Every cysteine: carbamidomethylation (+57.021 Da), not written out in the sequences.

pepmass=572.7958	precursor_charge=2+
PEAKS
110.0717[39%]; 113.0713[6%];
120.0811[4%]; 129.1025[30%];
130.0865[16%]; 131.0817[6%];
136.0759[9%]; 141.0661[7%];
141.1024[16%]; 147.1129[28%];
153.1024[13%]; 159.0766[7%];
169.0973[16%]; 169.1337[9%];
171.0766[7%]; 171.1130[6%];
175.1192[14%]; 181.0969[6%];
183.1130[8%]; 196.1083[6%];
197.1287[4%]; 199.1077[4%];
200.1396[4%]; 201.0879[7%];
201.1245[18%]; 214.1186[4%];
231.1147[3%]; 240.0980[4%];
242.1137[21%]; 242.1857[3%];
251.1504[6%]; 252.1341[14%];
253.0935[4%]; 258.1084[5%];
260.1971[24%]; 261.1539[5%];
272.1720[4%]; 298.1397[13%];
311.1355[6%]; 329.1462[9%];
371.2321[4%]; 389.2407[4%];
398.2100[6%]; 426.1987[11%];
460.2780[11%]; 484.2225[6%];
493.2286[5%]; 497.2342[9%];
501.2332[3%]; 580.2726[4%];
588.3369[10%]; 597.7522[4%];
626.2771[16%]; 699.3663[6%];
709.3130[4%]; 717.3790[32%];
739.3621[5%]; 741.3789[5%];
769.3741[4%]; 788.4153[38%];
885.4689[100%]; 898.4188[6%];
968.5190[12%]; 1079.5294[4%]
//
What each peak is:
885.4689: y8
788.4153: y7
717.3790: y6
129.1025: y1-H2O
147.1129: y1
260.1971: y2
242.1137: b3-H2O
141.1024: internal PA-CO
626.2771: internal PAEQAE
169.0973: internal PA
130.0865: y1-NH3
298.1397: internal PAE
460.2780: y4
426.1987: internal PAEQ
588.3369: y5
329.1462: internal AEQ
497.2342: internal PAEQA
201.0879: internal AE
141.0661: b2-H2O
159.0766: b2
171.1130: internal TP-CO
181.0969: internal TP-H2O
699.3663: y6-H2O
131.0817: a2
311.1355: internal AEQ-H2O
258.1084: internal EQ
240.0980: internal EQ-H2O
371.2321: y3-H2O
199.1077: internal TP
389.2407: y3
242.1857: y2-H2O
Best match: ASTPAEQAELK
Confidence in the match: near certain, 99%
PTMs: none
Theoretical neutral mass: 1143.5772 Da
Precursor error: -0.1 ppm
Intensity explained: 66%
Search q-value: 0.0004
Precursor neutral mass: 1143.577 Da
Termini: one end was not made by the enzyme
Order taken from the database: A1-S2

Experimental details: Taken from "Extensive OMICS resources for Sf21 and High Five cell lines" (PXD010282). Species listed for the study: Spodoptera frugiperda and Trichoplusia ni. Proteolysis was carried out with trypsin. Fragment peaks have been charge-reduced to 1+ wherever their charge could be determined.